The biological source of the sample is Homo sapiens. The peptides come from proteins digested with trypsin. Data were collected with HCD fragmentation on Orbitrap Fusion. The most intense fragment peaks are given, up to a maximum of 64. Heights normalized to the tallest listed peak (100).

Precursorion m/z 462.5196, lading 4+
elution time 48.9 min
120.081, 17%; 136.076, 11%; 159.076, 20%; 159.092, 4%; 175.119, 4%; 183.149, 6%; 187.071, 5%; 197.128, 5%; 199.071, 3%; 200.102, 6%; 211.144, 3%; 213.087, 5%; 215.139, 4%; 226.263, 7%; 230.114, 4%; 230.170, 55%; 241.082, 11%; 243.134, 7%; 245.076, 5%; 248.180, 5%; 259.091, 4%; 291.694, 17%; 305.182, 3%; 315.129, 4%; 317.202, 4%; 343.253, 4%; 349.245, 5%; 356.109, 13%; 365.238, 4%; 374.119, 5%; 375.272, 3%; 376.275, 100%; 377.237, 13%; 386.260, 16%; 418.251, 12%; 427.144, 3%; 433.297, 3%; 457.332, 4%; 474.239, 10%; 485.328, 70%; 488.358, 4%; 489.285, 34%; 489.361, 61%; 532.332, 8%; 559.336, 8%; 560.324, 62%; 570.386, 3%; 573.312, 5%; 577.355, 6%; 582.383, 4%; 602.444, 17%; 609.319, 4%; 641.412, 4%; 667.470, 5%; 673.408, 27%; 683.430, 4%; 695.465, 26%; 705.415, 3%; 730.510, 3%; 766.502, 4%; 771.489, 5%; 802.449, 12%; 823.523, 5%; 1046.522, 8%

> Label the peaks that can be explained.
{"159.08": "internal DA-CO", "187.07": "internal DA", "200.10": "internal AQ", "215.14": "internal LE-CO", "230.17": "tag ion", "241.08": "internal EE-H2O", "243.13": "internal LE", "245.08": "internal ED", "259.09": "internal EE", "315.13": "internal DAQ", "317.20": "b1", "356.11": "internal EED-H2O", "374.12": "internal EED", "376.28": "y1", "418.25": "b2", "489.29": "b3", "489.36": "y2", "532.33": "a4", "560.32": "b4", "602.44": "y3", "673.41": "b5", "730.51": "y4", "802.45": "b6", "1046.52": "b8"}

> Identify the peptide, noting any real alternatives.
(tmt)-STAALEEDAQILK(tmt)
Conf.: 99%

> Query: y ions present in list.
y1, y2, y3 and y4.

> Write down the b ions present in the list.
b1, b2, b3, b4, b5, b6 and b8.